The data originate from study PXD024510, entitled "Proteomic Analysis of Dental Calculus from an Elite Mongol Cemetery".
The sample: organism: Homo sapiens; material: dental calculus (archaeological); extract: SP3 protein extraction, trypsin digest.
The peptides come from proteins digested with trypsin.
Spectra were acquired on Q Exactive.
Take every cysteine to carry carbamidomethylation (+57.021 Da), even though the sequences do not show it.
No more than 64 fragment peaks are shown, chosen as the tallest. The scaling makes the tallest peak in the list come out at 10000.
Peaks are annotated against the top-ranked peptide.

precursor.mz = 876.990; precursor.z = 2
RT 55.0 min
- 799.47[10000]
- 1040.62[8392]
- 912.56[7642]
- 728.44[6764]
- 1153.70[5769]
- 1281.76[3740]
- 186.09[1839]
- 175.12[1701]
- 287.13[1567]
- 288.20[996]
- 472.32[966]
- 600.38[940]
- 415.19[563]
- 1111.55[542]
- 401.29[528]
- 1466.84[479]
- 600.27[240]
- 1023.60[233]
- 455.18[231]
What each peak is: 799.47 -> y8; 1040.62 -> y10; 912.56 -> y9; 728.44 -> y7; 1153.70 -> y11; 1281.76 -> y12; 186.09 -> b2; 175.12 -> y1; 287.13 -> b3; 288.20 -> y2; 472.32 -> y4; 600.38 -> y5; 415.19 -> internal-QTGQ; 401.29 -> y3; 1466.84 -> y14; 600.27 -> b6; 1023.60 -> y10-NH3; 455.18 -> b5-NH3
Possible identities:
1) GQTGQQLQIAGAQALLR (confidence 99%)
Mods: none
Chemical formula: C74H129N25O24
Calculated monoisotopic mass: 1751.9642 Da
Share of listed intensity explained: 99%
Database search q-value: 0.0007
Measured neutral mass: 1751.965 Da
Order not fixed by the main ion series: G1-Q2, G4-Q5, G11-A12